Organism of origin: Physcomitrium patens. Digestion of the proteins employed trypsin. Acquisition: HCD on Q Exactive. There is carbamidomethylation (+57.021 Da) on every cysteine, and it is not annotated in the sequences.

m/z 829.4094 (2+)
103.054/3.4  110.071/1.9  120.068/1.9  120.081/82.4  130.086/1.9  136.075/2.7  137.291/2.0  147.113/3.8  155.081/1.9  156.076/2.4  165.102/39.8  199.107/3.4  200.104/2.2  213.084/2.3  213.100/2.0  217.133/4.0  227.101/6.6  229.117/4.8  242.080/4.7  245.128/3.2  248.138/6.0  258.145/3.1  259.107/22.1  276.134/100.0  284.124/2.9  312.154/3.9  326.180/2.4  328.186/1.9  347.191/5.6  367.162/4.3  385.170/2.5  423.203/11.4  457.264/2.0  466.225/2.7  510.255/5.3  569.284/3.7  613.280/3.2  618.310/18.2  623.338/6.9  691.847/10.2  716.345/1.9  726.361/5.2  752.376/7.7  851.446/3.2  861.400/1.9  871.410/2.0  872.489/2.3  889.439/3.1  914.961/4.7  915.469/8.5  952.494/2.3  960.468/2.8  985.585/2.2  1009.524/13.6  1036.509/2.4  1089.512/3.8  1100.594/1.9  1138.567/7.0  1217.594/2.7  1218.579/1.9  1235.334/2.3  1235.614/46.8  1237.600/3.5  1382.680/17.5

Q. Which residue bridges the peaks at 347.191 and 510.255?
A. Gap 163.064: tyrosine (Y), residue mass 163.063.

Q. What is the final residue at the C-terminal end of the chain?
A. K, lysine.

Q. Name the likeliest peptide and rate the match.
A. FQFPEGTVELYAEK
Estimated confidence: 99%
Close rivals: none found

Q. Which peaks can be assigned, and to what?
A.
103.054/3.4 [?]  110.071/1.9 [?]  120.068/1.9 [?]  120.081/82.4 [F immonium]  130.086/1.9 [y1-NH3+]  136.075/2.7 [Y immonium]  137.291/2.0 [?]  147.113/3.8 [y1+]  155.081/1.9 [?]  156.076/2.4 [?]  165.102/39.8 [?]  199.107/3.4 [int PE-CO]  200.104/2.2 [?]  213.084/2.3 [?]  213.100/2.0 [?]  217.133/4.0 [int FP-CO]  227.101/6.6 [int PE]  229.117/4.8 [int VE]  242.080/4.7 [?]  245.128/3.2 [int FP]  248.138/6.0 [a2+]  258.145/3.1 [y2-H2O+]  259.107/22.1 [b2-NH3+]  276.134/100.0 [b2+]  284.124/2.9 [int PEG]  312.154/3.9 [?]  326.180/2.4 [?]  328.186/1.9 [?]  347.191/5.6 [y3+]  367.162/4.3 [?]  385.170/2.5 [int PEGT]  423.203/11.4 [b3+]  457.264/2.0 [?]  466.225/2.7 [?]  510.255/5.3 [y4+]  569.284/3.7 [?]  613.280/3.2 [int PEGTVE]  618.310/18.2 [y11++]  623.338/6.9 [y5+]  691.847/10.2 [y12++]  716.345/1.9 [?]  726.361/5.2 [?]  752.376/7.7 [y6+]  851.446/3.2 [y7+]  861.400/1.9 [?]  871.410/2.0 [?]  872.489/2.3 [?]  889.439/3.1 [?]  914.961/4.7 [?]  915.469/8.5 [?]  952.494/2.3 [y8+]  960.468/2.8 [?]  985.585/2.2 [?]  1009.524/13.6 [y9+]  1036.509/2.4 [?]  1089.512/3.8 [?]  1100.594/1.9 [?]  1138.567/7.0 [y10+]  1217.594/2.7 [y11-H2O+]  1218.579/1.9 [y11-NH3+]  1235.334/2.3 [?]  1235.614/46.8 [y11+]  1237.600/3.5 [?]  1382.680/17.5 [b12+]

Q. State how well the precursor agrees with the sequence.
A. Compared with the calculated m/z (829.4090), the error amounts to +0.4 ppm.

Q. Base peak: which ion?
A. At m/z 276.134 the ion is b2+, which denotes the first 2 residues (FQ), charge 1+.

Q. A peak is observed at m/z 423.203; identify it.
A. Identity of m/z 423.203: b3+ - the first 3 residues (FQF), charge 1+.